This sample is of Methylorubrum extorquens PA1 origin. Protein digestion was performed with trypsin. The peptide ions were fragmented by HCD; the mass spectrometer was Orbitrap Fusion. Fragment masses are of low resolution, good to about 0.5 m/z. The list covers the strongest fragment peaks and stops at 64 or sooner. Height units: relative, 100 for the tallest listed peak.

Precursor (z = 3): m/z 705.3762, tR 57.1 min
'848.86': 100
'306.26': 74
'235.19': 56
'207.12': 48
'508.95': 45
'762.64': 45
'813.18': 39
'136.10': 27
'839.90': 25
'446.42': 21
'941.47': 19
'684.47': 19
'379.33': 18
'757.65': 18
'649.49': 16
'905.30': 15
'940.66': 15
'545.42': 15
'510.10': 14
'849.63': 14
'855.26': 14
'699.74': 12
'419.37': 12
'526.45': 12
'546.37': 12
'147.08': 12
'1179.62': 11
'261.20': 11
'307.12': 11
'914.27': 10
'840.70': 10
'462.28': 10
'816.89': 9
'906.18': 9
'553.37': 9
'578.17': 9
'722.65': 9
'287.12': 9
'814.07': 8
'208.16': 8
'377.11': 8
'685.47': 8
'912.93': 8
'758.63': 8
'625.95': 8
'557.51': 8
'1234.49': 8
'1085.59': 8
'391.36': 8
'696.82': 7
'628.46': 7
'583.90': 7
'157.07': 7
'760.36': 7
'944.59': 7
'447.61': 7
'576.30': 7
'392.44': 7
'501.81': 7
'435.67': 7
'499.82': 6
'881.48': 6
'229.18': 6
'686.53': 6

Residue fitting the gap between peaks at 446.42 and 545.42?
The observed gap, 99.00, agrees with the residue mass of valine (V), 99.07.

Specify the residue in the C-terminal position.
Lysine (K).

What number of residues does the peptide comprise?
The peptide has 20 residues.

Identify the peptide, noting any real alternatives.
AYAIATPERSPSLPDVPTTK
Estimated confidence: almost certain, 99%

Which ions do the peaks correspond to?
136.10	immonium Y
147.08	y1
207.12	a2
235.19	b2
306.26	b3
379.33	y7++
391.36	a4
419.37	b4
446.42	y4
447.61	y4 isotope
508.95	y14+++
545.42	y5
649.49	y12++
699.74	precursor-H2O+++
757.65	y7
758.63	y7 isotope
762.64	y14++
813.18	y15++
848.86	y16++
905.30	y17++
940.66	y18++ or y9-NH3